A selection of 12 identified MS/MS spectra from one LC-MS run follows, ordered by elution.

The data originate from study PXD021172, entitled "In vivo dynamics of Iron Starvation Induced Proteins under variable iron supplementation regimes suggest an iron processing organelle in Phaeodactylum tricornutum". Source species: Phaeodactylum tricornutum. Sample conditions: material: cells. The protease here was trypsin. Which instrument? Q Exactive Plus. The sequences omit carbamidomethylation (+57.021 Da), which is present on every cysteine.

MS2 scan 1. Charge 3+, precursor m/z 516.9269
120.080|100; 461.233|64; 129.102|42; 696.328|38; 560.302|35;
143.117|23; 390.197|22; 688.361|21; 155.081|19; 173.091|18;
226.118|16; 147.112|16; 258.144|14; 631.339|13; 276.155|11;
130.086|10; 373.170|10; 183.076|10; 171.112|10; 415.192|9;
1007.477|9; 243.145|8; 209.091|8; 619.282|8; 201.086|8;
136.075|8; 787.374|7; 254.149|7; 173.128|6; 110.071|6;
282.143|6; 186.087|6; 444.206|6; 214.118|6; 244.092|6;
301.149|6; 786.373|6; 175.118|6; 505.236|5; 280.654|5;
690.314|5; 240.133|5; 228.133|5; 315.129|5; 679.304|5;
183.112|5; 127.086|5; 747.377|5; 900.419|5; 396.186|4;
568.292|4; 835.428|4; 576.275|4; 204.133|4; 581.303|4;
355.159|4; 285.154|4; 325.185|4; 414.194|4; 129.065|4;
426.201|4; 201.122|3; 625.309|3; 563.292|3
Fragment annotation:
- imm(F), 120.080
- y4, 461.233
- y1-H2O, 129.102
- b7-H2O, 696.328
- y5, 560.302
- AV-CO internal, 143.117
- y3, 390.197
- y7, 688.361
- a2, 173.091
- y1, 147.112
- y2-H2O, 258.144
- y6, 631.339
- y2, 276.155
- y1-NH3, 130.086
- y3-NH3, 373.170
- b2-H2O, 183.076
- AV internal, 171.112
- NKGD internal, 415.192
- y10, 1007.477
- NK internal, 243.145
- b2, 201.086
- b3-H2O, 282.143
- AN internal, 186.087
- y4-NH3, 444.206
- VN internal, 214.118
- NE internal, 244.092
- KGD internal, 301.149
- y5^2, 280.654
- GAV internal, 228.133
- ANE internal, 315.129
- b9-H2O, 900.419
- b4-H2O, 396.186
- y11^2, 568.292
- y8, 835.428
- b6-H2O, 581.303
- AVN internal, 285.154
- b4, 414.194
- GA internal, 129.065
- y12^2, 625.309
Suggested sequence: EAVNKGDFGAVANEK
ID confidence: 0.99

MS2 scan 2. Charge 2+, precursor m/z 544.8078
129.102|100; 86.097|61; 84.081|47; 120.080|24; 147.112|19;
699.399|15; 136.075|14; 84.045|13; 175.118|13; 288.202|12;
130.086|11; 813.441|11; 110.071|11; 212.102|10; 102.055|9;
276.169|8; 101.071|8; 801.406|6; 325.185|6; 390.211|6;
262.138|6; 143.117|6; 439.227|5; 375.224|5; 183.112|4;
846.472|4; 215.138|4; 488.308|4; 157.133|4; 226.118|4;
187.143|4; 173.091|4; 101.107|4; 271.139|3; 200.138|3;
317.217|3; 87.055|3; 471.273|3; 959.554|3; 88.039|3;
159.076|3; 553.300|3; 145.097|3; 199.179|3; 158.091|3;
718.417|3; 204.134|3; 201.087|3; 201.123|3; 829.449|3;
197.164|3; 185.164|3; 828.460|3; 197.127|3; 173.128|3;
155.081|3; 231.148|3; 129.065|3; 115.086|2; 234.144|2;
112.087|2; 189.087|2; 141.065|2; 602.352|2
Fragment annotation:
- y1-H2O, 129.102
- imm(L/I), 86.097
- imm(K-NH3), 84.081
- imm(F), 120.080
- y1, 147.112
- y6, 699.399
- y1-NH3, 130.086
- y7, 813.441
- b2, 276.169
- PNI internal, 325.185
- b3, 390.211
- y2, 262.138
- NPNI internal, 439.227
- y3, 375.224
- y4, 488.308
- imm(K), 101.107
- imm(N), 87.055
- y8^2, 471.273
- imm(D), 88.039
- y5, 602.352
Suggested sequence: FKNPNILDK
ID confidence: 0.99

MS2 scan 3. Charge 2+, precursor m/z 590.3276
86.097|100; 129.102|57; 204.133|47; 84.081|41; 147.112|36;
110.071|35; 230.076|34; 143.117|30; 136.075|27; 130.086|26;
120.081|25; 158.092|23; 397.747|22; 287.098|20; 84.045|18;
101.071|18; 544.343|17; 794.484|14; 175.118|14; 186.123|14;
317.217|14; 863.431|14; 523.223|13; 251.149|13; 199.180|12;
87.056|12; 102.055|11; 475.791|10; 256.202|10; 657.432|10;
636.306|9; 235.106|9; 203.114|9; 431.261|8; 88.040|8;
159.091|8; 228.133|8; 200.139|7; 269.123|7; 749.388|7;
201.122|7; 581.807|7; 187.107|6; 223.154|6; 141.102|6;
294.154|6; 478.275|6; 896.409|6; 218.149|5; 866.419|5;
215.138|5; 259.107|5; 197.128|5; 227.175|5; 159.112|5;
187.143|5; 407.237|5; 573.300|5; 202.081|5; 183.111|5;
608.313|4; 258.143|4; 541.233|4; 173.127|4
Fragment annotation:
- imm(L/I), 86.097
- y1-H2O, 129.102
- y2, 204.133
- imm(K-NH3), 84.081
- y1, 147.112
- imm(H), 110.071
- b2, 230.076
- y1-NH3, 130.086
- y7^2, 397.747
- b3, 287.098
- y5, 544.343
- y7, 794.484
- y2-H2O, 186.123
- y3, 317.217
- b8, 863.431
- b5, 523.223
- HI internal, 251.149
- IL-CO internal, 199.180
- a1, 87.056
- y9^2, 475.791
- y6, 657.432
- b6, 636.306
- y4, 431.261
- imm(D), 88.040
- LN internal, 228.133
- LN-CO internal, 200.139
- b7, 749.388
- parent-NH3^2, 581.807
- y2-NH3, 187.107
- HI-CO internal, 223.154
- GVH internal, 294.154
- HILN internal, 478.275
- IL internal, 227.175
- GVHI internal, 407.237
- a2, 202.081
- a6, 608.313
Suggested sequence: NDGVHILNIGK
ID confidence: 0.99

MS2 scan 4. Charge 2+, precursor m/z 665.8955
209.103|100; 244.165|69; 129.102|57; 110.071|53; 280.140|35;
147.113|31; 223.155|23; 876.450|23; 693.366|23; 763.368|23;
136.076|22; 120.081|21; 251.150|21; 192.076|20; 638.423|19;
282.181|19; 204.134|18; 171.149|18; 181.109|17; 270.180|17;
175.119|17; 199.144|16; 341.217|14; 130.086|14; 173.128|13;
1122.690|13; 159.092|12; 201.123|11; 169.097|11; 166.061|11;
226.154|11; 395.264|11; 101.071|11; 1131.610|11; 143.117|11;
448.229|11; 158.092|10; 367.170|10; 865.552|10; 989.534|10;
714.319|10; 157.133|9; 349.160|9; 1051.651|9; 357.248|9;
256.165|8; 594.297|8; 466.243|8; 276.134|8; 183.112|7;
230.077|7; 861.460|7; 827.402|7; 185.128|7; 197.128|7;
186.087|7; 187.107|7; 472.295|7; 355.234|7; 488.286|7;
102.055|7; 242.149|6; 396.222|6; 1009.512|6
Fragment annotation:
- b2, 209.103
- y2, 244.165
- y1-H2O, 129.102
- imm(H), 110.071
- b3, 280.140
- y1, 147.113
- b8, 693.366
- y6, 638.423
- PAL internal, 282.181
- a2, 181.109
- y1-NH3, 130.086
- y12, 1122.690
- PA internal, 169.097
- y2-H2O, 226.154
- PALL internal, 395.264
- b5-H2O, 448.229
- b4, 367.170
- y9, 865.552
- AL-CO internal, 157.133
- b4-H2O, 349.160
- y11, 1051.651
- y3, 357.248
- b7, 594.297
- b5, 466.243
- b10, 861.460
- AL internal, 185.128
- VP internal, 197.128
- SV internal, 187.107
Suggested sequence: AHASVAGVPALLPK
ID confidence: 0.99

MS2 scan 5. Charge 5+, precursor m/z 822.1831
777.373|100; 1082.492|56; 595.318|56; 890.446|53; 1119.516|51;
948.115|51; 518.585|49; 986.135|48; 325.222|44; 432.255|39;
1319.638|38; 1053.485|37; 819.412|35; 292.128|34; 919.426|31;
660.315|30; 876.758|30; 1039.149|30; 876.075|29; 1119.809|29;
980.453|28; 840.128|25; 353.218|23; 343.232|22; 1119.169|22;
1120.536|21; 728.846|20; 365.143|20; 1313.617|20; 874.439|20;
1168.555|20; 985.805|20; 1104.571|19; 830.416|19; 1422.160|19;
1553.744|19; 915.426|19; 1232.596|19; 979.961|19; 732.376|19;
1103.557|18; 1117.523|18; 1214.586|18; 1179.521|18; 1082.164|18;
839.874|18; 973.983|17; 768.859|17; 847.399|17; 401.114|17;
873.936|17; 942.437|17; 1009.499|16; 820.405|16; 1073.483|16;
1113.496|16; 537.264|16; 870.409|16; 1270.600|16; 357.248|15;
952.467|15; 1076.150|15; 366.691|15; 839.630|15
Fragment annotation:
- y14^2, 777.373
- y28^3+i, 1082.492
- y5, 595.318
- y8, 890.446
- y25^3, 948.115
- y14^3, 518.585
- y26^3+i, 986.135
- y4, 432.255
- y12, 1319.638
- y18^2, 1053.485
- y7, 819.412
- YQ internal, 292.128
- y12^2, 660.315
- y27^3, 1039.149
- y23^3, 876.075
- b4-H2O, 353.218
- y13^2, 728.846
- SNY internal, 365.143
- y23^2, 1313.617
- y26^3, 985.805
- y14, 1553.744
- y16^2, 915.426
- y11, 1232.596
- y17^2, 979.961
- y6, 732.376
- y10, 1103.557
- y19^2, 1117.523
- y11-H2O, 1214.586
- y28^3, 1082.164
- y14-NH3^2, 768.859
- y6^2, 366.691
Suggested sequence: LGTVSNYQECLSESGFTKFEFEPHSENVASHYGTVR
ID confidence: 0.99

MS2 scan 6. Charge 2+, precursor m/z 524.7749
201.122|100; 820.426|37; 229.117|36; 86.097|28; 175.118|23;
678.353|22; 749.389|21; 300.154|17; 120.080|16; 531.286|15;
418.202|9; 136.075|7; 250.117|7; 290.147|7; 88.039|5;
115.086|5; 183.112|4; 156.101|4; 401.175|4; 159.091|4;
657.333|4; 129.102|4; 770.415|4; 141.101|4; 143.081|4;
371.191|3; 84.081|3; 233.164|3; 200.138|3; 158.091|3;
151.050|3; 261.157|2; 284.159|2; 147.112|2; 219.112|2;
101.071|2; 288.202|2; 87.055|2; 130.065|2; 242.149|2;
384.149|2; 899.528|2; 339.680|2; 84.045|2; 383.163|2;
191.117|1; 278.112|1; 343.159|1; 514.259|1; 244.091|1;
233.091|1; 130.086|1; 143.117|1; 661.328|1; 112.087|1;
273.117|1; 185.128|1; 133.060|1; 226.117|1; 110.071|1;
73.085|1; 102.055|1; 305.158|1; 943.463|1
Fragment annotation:
- a2, 201.122
- y7, 820.426
- b2, 229.117
- imm(L/I), 86.097
- y1, 175.118
- y5, 678.353
- y6, 749.389
- b3, 300.154
- imm(F), 120.080
- y4, 531.286
- y3, 418.202
- y2, 290.147
- a1, 88.039
- AA-CO internal, 115.086
- y3-NH3, 401.175
- AA internal, 143.081
- b4, 371.191
- FL-CO internal, 233.164
- y1-NH3, 158.091
- FL internal, 261.157
- AF internal, 219.112
- imm(Q), 101.071
- LQ internal, 242.149
- y5^2, 339.680
- imm(Q-NH3), 84.045
- AF-CO internal, 191.117
- y4-NH3, 514.259
- QD internal, 244.091
- y5-NH3, 661.328
- imm(R-NH3), 112.087
- y2-NH3, 273.117
- IA internal, 185.128
Suggested sequence: DIAAFLQDR
ID confidence: 0.99

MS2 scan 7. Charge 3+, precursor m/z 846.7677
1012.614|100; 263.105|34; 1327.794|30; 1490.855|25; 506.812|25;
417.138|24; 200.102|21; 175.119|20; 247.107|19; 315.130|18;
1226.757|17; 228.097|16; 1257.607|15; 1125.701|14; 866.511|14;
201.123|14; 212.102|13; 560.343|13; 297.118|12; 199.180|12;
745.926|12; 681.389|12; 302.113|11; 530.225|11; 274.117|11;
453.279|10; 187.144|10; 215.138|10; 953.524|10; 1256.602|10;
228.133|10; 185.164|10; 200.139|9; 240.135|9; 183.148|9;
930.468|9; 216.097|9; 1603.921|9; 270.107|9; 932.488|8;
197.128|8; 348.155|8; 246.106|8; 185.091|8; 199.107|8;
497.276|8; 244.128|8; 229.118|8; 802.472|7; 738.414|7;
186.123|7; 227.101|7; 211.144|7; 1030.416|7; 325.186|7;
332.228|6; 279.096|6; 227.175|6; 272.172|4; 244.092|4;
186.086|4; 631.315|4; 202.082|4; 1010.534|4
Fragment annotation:
- y9, 1012.614
- y12, 1327.794
- y13, 1490.855
- y9^2, 506.812
- WDD internal, 417.138
- b4-H2O, 315.130
- y11, 1226.757
- b3-H2O, 228.097
- y10, 1125.701
- y5, 560.343
- y13^2, 745.926
- PNLKVE internal, 681.389
- DDWL internal, 530.225
- PNLK internal, 453.279
- y14, 1603.921
- b3, 246.106
- y14^2, 802.472
- b9-H2O, 1030.416
- LPN internal, 325.186
- y3, 332.228
- y17^2, 1010.534
Suggested sequence: SGTSWDDWLYTTLPNLKVEGKK
ID confidence: 0.90

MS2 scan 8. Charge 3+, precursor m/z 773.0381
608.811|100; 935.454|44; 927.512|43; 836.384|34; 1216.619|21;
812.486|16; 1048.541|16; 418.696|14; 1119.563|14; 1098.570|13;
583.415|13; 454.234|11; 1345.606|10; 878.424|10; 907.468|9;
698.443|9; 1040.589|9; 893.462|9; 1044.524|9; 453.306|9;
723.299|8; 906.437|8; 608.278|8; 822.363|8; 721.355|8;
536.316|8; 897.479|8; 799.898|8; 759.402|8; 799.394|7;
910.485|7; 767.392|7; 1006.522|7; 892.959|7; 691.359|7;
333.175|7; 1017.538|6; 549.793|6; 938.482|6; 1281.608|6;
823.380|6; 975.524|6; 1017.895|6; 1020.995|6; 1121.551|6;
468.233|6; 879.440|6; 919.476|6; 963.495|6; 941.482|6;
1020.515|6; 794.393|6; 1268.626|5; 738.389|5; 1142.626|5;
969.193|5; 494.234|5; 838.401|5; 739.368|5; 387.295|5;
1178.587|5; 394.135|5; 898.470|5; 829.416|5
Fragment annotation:
- y16^2, 906.437
- y14^2+i, 799.898
- y14^2, 799.394
- y9, 1006.522
- y12^2, 691.359
- y3, 333.175
- y10, 1121.551
- y18^2, 1020.515
- y11, 1268.626
Suggested sequence: GGYDLDVSELFDGNNKFIADK
ID confidence: 0.90

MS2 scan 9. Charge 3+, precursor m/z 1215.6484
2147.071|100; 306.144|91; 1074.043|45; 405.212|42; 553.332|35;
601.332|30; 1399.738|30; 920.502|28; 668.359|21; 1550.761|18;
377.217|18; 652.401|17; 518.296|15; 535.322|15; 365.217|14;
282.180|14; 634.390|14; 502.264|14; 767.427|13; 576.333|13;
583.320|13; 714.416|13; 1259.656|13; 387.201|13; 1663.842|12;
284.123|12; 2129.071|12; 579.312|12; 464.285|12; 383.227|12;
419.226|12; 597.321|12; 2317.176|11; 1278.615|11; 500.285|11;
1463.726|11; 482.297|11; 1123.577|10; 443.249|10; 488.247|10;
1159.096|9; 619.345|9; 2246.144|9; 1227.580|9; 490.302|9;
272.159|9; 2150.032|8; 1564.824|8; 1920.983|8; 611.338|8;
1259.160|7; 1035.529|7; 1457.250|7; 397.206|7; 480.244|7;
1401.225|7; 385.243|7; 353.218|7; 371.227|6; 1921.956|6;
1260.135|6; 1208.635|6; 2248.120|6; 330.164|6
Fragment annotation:
- y22, 2147.071
- b3, 306.144
- y22^2, 1074.043
- b4, 405.212
- PALTVA internal, 553.332
- b6-H2O, 601.332
- y29^2, 1399.738
- y10, 920.502
- y16, 1550.761
- a4, 377.217
- b5, 518.296
- PAL internal, 282.180
- y6, 576.333
- b7-H2O, 714.416
- y26^2+i, 1259.656
- b4-H2O, 387.201
- y17, 1663.842
- DPA internal, 284.123
- y22-H2O, 2129.071
- PALT internal, 383.227
- PEGTVI internal, 597.321
- y24, 2317.176
- y13, 1278.615
- b5-H2O, 500.285
- y15, 1463.726
- PALTV internal, 482.297
- y23^2, 1123.577
- LTLD internal, 443.249
- y24^2, 1159.096
- b6, 619.345
- y23, 2246.144
- a5, 490.302
- TVA internal, 272.159
- y20, 1920.983
- y26^2, 1259.160
- y11, 1035.529
- y30^2, 1457.250
- LDPA internal, 397.206
- AVLT internal, 385.243
- TVAV internal, 371.227
- y25^2, 1208.635
- TLD internal, 330.164
Suggested sequence: SFAVLTLDPALTVAVPEGTVISGKNEDGSTVSGTALK
ID confidence: 0.99

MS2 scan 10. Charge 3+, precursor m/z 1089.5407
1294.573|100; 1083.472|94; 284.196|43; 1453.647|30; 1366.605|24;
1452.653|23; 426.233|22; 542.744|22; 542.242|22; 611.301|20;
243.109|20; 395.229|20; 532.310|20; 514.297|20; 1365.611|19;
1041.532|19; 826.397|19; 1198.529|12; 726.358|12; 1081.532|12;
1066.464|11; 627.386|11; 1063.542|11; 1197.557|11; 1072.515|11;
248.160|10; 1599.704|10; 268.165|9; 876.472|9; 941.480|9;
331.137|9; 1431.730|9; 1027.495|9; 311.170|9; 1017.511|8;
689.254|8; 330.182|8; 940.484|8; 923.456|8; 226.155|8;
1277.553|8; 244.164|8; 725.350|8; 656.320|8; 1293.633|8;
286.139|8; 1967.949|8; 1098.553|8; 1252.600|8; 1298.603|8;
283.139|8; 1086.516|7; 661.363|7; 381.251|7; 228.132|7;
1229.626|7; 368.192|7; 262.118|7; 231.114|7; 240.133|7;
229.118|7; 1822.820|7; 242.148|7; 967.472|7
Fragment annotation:
- y11, 1294.573
- y9, 1083.472
- b3, 284.196
- y13+i, 1453.647
- y12+i, 1366.605
- y13, 1452.653
- PSLQ internal, 426.233
- y9^2+i, 542.744
- y9^2, 542.242
- y5, 611.301
- y3, 395.229
- b5, 532.310
- b5-H2O, 514.297
- y12, 1365.611
- y7, 826.397
- y9-NH3, 1066.464
- b6-H2O, 627.386
- y2, 248.160
- y14, 1599.704
- PVN internal, 311.170
- PCTNSE internal, 689.254
- y11-NH3, 1277.553
- y6, 725.350
- TPS internal, 286.139
- QGP internal, 283.139
- GPVN internal, 368.192
- NF internal, 262.118
- LQ internal, 242.148
Suggested sequence: AIVFTLETPSLQGPVNFSAPNPCTNSEFTK
ID confidence: 0.90

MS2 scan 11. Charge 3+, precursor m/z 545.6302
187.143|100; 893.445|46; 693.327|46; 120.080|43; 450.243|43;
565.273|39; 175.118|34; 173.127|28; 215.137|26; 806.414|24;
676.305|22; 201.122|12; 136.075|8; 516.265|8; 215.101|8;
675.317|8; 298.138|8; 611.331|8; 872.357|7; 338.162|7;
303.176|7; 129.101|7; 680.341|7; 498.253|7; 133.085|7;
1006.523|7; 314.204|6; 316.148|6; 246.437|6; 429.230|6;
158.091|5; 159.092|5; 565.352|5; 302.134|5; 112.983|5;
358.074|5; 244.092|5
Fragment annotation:
- a2, 187.143
- y7, 893.445
- y5, 693.327
- imm(F), 120.080
- y3, 450.243
- y4, 565.273
- y1, 175.118
- SL-CO internal, 173.127
- b2, 215.137
- y6, 806.414
- y5-NH3, 676.305
- SL internal, 201.122
- b5, 516.265
- VD internal, 215.101
- y5-H2O, 675.317
- DSL-H2O internal, 298.138
- b6-H2O, 611.331
- y5-H2O^2, 338.162
- y2, 303.176
- b5-H2O, 498.253
- y8, 1006.523
- b3, 314.204
- DSL internal, 316.148
- b4, 429.230
- y1-NH3, 158.091
- VDS internal, 302.134
- QD internal, 244.092
Suggested sequence: TIVDSLLSLQDFQR
ID confidence: 0.99

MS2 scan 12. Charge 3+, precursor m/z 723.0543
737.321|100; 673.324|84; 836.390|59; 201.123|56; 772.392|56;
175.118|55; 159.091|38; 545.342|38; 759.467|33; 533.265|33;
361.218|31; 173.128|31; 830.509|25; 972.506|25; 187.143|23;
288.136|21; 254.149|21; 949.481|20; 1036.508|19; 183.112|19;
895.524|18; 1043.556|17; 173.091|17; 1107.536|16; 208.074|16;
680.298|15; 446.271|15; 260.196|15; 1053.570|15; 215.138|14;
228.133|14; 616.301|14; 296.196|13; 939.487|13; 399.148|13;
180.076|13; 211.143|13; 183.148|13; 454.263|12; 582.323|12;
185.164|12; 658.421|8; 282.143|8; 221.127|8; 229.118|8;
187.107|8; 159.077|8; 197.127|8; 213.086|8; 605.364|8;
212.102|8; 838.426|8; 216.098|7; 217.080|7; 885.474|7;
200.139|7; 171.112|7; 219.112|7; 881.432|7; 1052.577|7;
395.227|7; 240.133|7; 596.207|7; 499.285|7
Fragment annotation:
- y7, 737.321
- y7-CH4SO, 673.324
- y8, 836.390
- b2, 201.123
- y8-CH4SO, 772.392
- y1, 175.118
- y5, 533.265
- y3, 361.218
- a2, 173.128
- y10-CH4SO, 972.506
- y9, 949.481
- y10, 1036.508
- b2-H2O, 183.112
- b10-H2O, 895.524
- y11, 1107.536
- y6, 680.298
- VGA internal, 228.133
- y6-CH4SO, 616.301
- b3-H2O, 296.196
- b5-H2O, 454.263
- y9-CH4SO, 885.474
Suggested sequence: VTIGTVGALTFASLVGM(ox)GDSVR
ID confidence: 0.90
Probable second peptide in the scan: EAAEM(ox)ILADDNFATIISAVR [z=3] - y5 545.342, y6 658.421, y7 759.467, y8 830.509